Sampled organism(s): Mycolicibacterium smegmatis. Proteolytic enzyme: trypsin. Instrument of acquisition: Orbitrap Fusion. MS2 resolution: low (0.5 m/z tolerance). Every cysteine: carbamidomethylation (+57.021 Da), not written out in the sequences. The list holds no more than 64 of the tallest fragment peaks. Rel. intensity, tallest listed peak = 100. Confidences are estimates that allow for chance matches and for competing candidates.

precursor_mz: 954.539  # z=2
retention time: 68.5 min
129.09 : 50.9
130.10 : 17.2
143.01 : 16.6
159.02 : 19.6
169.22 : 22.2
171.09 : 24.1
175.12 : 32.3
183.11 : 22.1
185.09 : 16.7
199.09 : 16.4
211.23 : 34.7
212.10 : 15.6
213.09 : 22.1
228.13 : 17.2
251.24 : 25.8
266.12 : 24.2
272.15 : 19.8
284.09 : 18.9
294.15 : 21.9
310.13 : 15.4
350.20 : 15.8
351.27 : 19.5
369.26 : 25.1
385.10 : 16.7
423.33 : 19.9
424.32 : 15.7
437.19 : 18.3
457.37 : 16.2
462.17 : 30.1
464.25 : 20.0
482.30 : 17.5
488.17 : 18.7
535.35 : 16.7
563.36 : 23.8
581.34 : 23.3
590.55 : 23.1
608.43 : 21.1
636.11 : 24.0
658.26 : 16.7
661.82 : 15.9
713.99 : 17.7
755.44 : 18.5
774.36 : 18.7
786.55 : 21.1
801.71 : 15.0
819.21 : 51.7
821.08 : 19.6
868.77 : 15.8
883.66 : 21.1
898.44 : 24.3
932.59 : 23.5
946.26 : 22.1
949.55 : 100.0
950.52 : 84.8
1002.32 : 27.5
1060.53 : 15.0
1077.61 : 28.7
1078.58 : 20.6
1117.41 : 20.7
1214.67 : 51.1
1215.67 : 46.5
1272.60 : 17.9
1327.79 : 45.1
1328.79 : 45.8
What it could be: {"LGTPLVIHQPSYSLLNR": 0.99}
Share of listed intensity explained: 39% | Backbone bonds with an ion: 9 of 16 | Species: Mycolicibacterium smegmatis
Assignments:
171.09 b2
175.12 y1
272.15 b3
351.27 b4-H2O
369.26 b4
464.25 b5-H2O
482.30 b5
563.36 b6-H2O
581.34 b6
713.99 y12 2+
819.21 y14 2+
949.55 y8
1060.53 y9-NH3
1077.61 y9
1078.58 y9 isotope
1214.67 y10
1215.67 y10 isotope
1327.79 y11
1328.79 y11 isotope